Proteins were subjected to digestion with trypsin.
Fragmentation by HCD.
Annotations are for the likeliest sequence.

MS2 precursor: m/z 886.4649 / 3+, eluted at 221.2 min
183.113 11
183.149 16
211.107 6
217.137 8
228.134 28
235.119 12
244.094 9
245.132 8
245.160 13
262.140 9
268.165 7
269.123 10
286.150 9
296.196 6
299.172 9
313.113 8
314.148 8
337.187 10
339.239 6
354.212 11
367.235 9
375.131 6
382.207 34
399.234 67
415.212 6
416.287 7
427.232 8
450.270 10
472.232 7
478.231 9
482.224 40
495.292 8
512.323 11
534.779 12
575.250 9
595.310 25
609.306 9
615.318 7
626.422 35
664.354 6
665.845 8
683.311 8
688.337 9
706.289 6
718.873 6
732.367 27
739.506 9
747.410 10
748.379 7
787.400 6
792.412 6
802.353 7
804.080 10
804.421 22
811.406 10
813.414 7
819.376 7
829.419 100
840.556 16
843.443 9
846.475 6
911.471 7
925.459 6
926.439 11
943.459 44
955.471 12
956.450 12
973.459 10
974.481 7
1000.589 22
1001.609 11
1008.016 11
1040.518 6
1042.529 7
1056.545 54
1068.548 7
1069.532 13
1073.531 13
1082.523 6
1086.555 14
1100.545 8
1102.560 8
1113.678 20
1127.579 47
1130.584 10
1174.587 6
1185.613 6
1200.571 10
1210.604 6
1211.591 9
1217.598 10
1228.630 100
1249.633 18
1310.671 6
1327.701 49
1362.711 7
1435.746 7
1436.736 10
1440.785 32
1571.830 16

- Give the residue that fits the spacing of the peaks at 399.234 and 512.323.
  A residue mass of 113.084, that of leucine or isoleucine (L/I), matches the observed gap of 113.089.

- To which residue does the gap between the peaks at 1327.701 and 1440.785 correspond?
  Spacing 113.084 -> leucine or isoleucine (L/I), residue mass 113.084.

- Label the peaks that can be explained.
    262.140 y2
  482.224 y4
  595.310 y5
  732.367 y6
  829.419 y7
  415.212 y7++
  943.459 y8
  472.232 y8++
  1056.545 y9
  1127.579 y10
  1228.630 y11
  1327.701 y12
  664.354 y12++
  1440.785 y13
  1571.830 y14
  1008.016 y18++
  1073.531 y19++
  399.234 b3
  512.323 b4
  1086.555 b9
  1217.598 b10
  609.306 b10++
  665.845 b11++
  811.406 y7-H2O
  925.459 y8-H2O
  926.439 y8-NH3
  1210.604 y11-H2O
  1211.591 y11-NH3
  1310.671 y12-NH3
  1185.613 y21-NH3++
  382.207 b3-NH3
  495.292 b4-NH3
  955.471 b8-H2O
  956.450 b8-NH3
  478.231 b8-H2O++
  1068.548 b9-H2O
  1069.532 b9-NH3
  534.779 b9-H2O++
  1200.571 b10-NH3
  792.412 b14-H2O++
  217.137 int LM-CO
  228.134 int LN
  235.119 int PH
  244.094 int NE
  245.132 int LM
  299.172 int ALN
  375.131 int MNE
  683.311 int PHIGYD

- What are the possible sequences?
  [+43.0058]-INKLMNESLMLVTALNPHIGYDK (confidence 98%)

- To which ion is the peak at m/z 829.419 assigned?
  m/z 829.419: y7, the last 7 residues (PHIGYDK), charge 1+.

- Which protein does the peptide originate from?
  Fumarate hydratase, mitochondrial (FH, P07954), residues 445 to 467.

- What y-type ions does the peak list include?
  y2, y4, y5, y6, y7, y8, y9, y10, y11, y12, y13, y14, y18 and y19.

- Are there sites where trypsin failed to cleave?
  Missed sites: 1, after K3.